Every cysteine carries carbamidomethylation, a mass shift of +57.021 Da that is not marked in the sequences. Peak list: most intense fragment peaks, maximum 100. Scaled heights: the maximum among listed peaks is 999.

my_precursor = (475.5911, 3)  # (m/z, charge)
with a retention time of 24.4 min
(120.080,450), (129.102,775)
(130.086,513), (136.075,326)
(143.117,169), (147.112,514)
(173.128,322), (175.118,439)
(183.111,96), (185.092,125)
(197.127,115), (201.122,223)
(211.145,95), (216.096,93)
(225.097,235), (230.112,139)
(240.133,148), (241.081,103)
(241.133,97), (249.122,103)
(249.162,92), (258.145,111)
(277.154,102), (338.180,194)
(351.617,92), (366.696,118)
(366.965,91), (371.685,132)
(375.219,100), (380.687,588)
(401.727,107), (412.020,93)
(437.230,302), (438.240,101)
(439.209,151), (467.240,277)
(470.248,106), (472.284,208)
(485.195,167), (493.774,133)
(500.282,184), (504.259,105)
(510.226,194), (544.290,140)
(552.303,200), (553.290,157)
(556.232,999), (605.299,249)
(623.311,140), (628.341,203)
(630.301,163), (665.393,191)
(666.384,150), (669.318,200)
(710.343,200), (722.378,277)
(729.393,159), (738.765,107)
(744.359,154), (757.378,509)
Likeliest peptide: HSLPSTHILYEK
Probability correct: 99%
Modified residues: none
Formula: C65H101N17O19
Monoisotopic mass: 1423.7460 Da
Bonds covered: 7 of 11
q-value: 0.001
Protein's organism: Caenorhabditis elegans
Observed mass: 1423.751 Da
Peak assignments: 147.112 y(1); 552.303 y(4); 665.393 y(5); 401.727 y(6)++; 544.290 y(9)++; 225.097 b(2); 338.180 b(3); 623.311 b(6); 380.687 b(7)++; 437.230 b(8)++; 493.774 b(9)++; 129.102 y(1)-H2O; 130.086 y(1)-NH3; 258.145 y(2)-H2O; 504.259 b(5)-H2O; 605.299 b(6)-H2O; 371.685 b(7)-H2O++; 136.075 imm. Y

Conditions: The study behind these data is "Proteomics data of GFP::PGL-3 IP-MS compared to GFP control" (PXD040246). Organism: Caenorhabditis elegans. The sample: material: embryos; treatment: heat stress (26 °C); extract: GFP-Trap immunoprecipitation. Digested with trypsin. How were the spectra acquired? On Orbitrap Exploris 480, using HCD.